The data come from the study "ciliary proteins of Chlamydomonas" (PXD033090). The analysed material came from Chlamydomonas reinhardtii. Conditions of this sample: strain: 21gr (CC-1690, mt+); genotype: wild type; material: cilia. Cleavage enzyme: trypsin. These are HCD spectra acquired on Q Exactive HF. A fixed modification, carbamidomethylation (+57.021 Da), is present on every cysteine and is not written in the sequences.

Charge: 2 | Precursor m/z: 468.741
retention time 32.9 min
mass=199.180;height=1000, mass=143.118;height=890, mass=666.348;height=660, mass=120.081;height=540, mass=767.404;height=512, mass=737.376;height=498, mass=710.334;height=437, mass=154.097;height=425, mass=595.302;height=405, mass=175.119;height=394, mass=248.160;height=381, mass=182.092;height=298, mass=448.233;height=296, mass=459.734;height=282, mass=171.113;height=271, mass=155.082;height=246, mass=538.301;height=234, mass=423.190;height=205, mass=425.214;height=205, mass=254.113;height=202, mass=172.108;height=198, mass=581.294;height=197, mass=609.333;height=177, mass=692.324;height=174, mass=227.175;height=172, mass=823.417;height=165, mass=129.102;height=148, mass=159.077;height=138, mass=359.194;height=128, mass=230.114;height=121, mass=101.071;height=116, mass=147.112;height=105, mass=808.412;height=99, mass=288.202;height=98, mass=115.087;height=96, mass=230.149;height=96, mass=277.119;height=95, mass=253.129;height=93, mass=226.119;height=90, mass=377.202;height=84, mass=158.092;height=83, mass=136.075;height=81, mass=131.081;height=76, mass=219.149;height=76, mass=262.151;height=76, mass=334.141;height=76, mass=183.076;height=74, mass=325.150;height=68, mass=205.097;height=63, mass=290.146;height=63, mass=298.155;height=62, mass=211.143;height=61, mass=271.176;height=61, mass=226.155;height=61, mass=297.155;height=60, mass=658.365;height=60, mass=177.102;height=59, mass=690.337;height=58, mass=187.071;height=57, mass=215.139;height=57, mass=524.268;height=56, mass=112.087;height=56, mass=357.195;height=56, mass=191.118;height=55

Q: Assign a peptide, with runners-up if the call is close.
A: {"QAAAFCLR": "confident"}

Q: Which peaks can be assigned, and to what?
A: 101.071 -> a1, 112.087 -> imm(R-NH3), 120.081 -> imm(F), 158.092 -> y1-NH3, 172.108 -> a2, 175.119 -> y1, 182.092 -> b2-H2O, 183.076 -> b2-NH3, 253.129 -> b3-H2O, 254.113 -> b3-NH3, 271.176 -> y2-NH3, 288.202 -> y2, 298.155 -> y4^2, 325.150 -> b4-NH3, 448.233 -> y3, 459.734 -> prec-H2O^2, 595.302 -> y4, 737.376 -> y6, 808.412 -> y7
Probable second peptide in the scan: IIEGFETK, 2+, precursor 468.76. Ions: 147.112 -> y1, 227.175 -> b2, 248.160 -> y2, 377.202 -> y3, 524.268 -> y4, 581.294 -> y5, 710.334 -> y6, 823.417 -> y7